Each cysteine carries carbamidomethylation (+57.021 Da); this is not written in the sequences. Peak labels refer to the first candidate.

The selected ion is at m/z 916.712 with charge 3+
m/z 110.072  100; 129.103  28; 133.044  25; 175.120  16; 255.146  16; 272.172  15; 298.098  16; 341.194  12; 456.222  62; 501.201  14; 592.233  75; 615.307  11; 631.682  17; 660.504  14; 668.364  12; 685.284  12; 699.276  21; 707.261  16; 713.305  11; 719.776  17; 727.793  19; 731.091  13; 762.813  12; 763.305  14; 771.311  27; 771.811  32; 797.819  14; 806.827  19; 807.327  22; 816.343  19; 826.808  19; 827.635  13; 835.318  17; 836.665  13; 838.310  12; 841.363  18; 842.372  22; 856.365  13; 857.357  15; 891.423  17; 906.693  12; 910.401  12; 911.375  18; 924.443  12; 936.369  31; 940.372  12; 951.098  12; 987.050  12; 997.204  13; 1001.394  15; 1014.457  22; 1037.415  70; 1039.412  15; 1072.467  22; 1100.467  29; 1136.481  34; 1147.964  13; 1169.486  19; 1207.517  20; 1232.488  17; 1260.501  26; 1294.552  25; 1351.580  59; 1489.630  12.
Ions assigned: y1 (175.12), y2 (272.17), y4 (592.23), y5 (707.26), y6 (835.32), y7 (936.37), y8 (1037.42), y9 (1136.48), y10 (1207.52), y11 (1294.55), y12 (1351.58), b3 (341.19), b4 (456.22), b6 (713.31), b7 (841.36), b8 (1001.39), b8++ (501.20), b9 (1100.47), b10 (1260.50), b11++ (699.28), b12++ (727.79), b13++ (771.31), b14++ (806.83), b15++ (856.37), y2-NH3 (255.15), b14-H2O++ (797.82), a9 (1072.47), internal CH (298.10), H immonium (110.07), C(cam) immonium (133.04), b13++ 13C (771.81), b14++ 13C (807.33)
Likeliest peptide: SPRDPCQCVCHGSAVTTQDCCPR
Match probability: 0.99
Elemental formula: C105H170N38O39S5; Calculated mass: 2747.1091 Da; Share of listed intensity explained: 66%; Bonds covered: 18 of 22; Protein: Perforin-1 (PRF1, P14222); Residues the ladder does not order: S1-R3, P5-C6

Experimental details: Sample source (organism): Homo sapiens. Conditions of this sample: material: peripheral blood mononuclear cells; treatment: inflammatory stimulation; extract: nuclear proteins; method: Q Exactive LC-MS/MS. enzyme=trypsin. The peptide ions were fragmented by HCD.